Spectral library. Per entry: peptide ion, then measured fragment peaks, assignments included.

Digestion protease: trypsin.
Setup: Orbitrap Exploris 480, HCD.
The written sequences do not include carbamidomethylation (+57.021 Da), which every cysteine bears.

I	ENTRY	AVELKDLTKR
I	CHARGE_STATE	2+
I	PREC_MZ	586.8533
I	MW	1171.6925
# MZ	int	ion
110.071	0.19
120.081	0.09
129.102	0.50
136.076	0.19
138.055	0.34
141.066	0.12
143.118	0.46	a_2
147.113	0.16
158.092	0.10	y_1-NH3
159.077	0.11
171.113	0.43	b_2
175.119	1.00	y_1
187.071	0.29
199.180	0.12
202.053	0.11
219.080	0.18
227.175	0.24
229.130	0.16
230.136	0.08
258.108	0.44
286.139	0.08
300.155	0.23	b_3
311.172	0.12
329.183	0.11
340.259	0.08
341.263	0.17
342.214	0.22
343.216	0.27
357.176	0.12
437.281	0.10	y_7^2+
465.752	0.08
477.227	0.15
492.794	0.14	y_8-H2O^2+
501.801	0.15	y_8^2+
552.250	0.13
555.271	0.10
563.294	0.17
568.403	0.11
569.388	0.39
570.273	0.26
616.772	0.10
620.288	0.10
628.277	0.09
632.374	0.19	y_5
644.380	0.11
652.289	0.21
664.337	0.11
669.823	0.10
692.357	0.11
693.357	0.12
699.316	0.23
701.825	0.22
757.321	0.11
760.467	0.24	y_6
812.403	0.15
873.553	0.17	y_7
884.425	0.23
893.479	0.10
899.437	0.10
930.508	0.10
955.462	0.48
956.454	0.35
1002.613	0.20
1059.420	0.22
Certainty: very strong, 99%

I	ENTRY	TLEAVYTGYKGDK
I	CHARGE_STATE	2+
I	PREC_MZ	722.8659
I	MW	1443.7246
# MZ	int	ion
110.071	0.07
120.081	0.06
129.102	0.61	y_1-H2O
130.086	0.09	y_1-NH3
136.076	0.16	Imm-Y
147.113	0.24	y_1
171.149	0.12
187.144	1.00	a_2
199.144	0.11
201.087	0.10
215.139	0.62	b_2
235.144	0.11
246.181	0.08
265.118	0.06	YT internal
315.203	0.05
319.160	0.08	y_3
344.182	0.28	b_3
397.209	0.06	b_4-H2O
415.219	0.32	b_4
426.198	0.08
444.210	0.08
447.259	0.07	y_4
486.297	0.06
514.289	0.08	b_5
529.335	0.17
551.281	0.06	y_10^2+
575.246	0.06
606.800	0.09	y_11-H2O^2+
610.313	0.05	y_5
615.803	0.19	y_11^2+
618.327	0.09
623.330	0.21
623.802	0.14
657.405	0.14
658.846	0.09
667.340	0.22	y_6
672.347	0.06	y_12^2+
672.841	0.08
690.368	0.22
690.870	0.38
704.395	0.06
705.359	0.09
713.363	0.12
713.868	0.18	parent-H2O^2+
714.365	0.54
768.386	0.34	y_7
772.420	0.26
787.418	0.07
871.489	0.18
875.462	0.08
899.422	0.09
931.452	0.87	y_8
937.409	0.09
1002.529	0.15
1012.502	0.08	y_9-H2O
1030.521	0.39	y_9
1099.533	0.05
1101.557	0.44	y_10
1117.554	0.26
1182.544	0.06
1200.576	0.07
1212.585	0.07	y_11-H2O
1230.602	0.50	y_11
1246.583	0.06
Certainty: strong, 90%

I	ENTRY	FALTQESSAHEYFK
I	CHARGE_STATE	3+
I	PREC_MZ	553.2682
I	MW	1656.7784
# MZ	int	ion
101.071	0.11	Imm-Q
102.055	0.11	Imm-E
104.053	0.17
120.081	1.00	Imm-F
129.102	0.31	y_1-H2O
130.086	0.13	y_1-NH3
136.076	0.13	Imm-Y
142.122	0.09
147.113	0.34	y_1
157.133	0.11
165.069	0.09
173.092	0.20
173.128	0.11
175.090	0.19
175.118	0.09
185.129	0.09
185.164	0.09
187.144	0.30
191.118	0.31	a_2
197.129	0.09
199.180	0.26
201.087	0.29
203.085	0.18
215.139	0.24
216.098	0.19
219.113	0.28	b_2
227.177	0.09
228.134	0.09
230.113	0.11
260.102	0.08
274.123	0.13
294.182	0.12	y_2
327.204	0.25
341.219	0.14
343.235	0.17
388.710	0.13
440.290	0.15
544.796	0.19
604.274	0.09	y_10-H2O^2+
604.767	0.14	y_10-NH3^2+
616.309	0.13
663.805	0.16	y_11^2+
716.350	0.11
718.380	0.08
719.388	0.11
720.354	0.08	y_12^2+
723.355	0.08	y_5
733.370	0.09
775.417	0.22
776.417	0.38
832.461	0.25
846.447	0.08
881.411	0.07	y_7
890.468	0.15
891.469	0.34
903.505	0.14
904.486	0.07
905.467	0.09
968.447	0.16	y_8
974.528	0.11
989.486	0.07
991.512	0.10
992.517	0.32
1097.481	0.15	y_9
Certainty: very strong, 99%

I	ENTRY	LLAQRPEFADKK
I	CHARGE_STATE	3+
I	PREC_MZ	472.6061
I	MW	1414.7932
# MZ	int	ion
101.108	0.01	Imm-K
120.081	0.02	Imm-F
129.089	0.02
129.092	0.01
129.102	1.00	y_1-H2O
130.086	0.04	y_1-NH3
147.113	0.09	y_1
152.119	0.01
175.119	0.04
183.149	0.04
185.129	0.01
185.165	0.03
199.180	0.15	a_2
200.140	0.01
211.145	0.03
226.120	0.02
227.175	0.03	b_2
228.171	0.20
229.101	0.02
251.187	0.08
267.182	0.02
275.208	0.08	y_2
295.175	0.02
325.171	0.02
343.183	0.03
362.258	0.02
369.738	0.01
385.189	0.05
392.728	0.02
401.736	0.02
411.234	0.04
418.262	0.03
419.270	0.04
428.262	0.32
433.256	0.01
434.570	0.02
441.266	0.04
455.227	0.02
456.263	0.02
464.266	0.01
464.762	0.02
482.269	0.02
541.345	0.16
559.805	0.02	y_9^2+
567.325	0.20
586.316	0.03	y_10-H2O^2+
586.809	0.03	y_10-NH3^2+
595.320	0.24	y_10^2+
601.359	0.03
608.352	0.05
610.367	0.15
631.364	0.02
643.350	0.02	y_11-NH3^2+
651.347	0.03
651.862	0.11	y_11^2+
654.355	0.06
656.355	0.63
730.461	0.01
799.449	0.02
817.456	0.03
915.429	0.10
1028.505	0.04
1029.533	0.01
1043.540	0.02
Certainty: very strong, 99%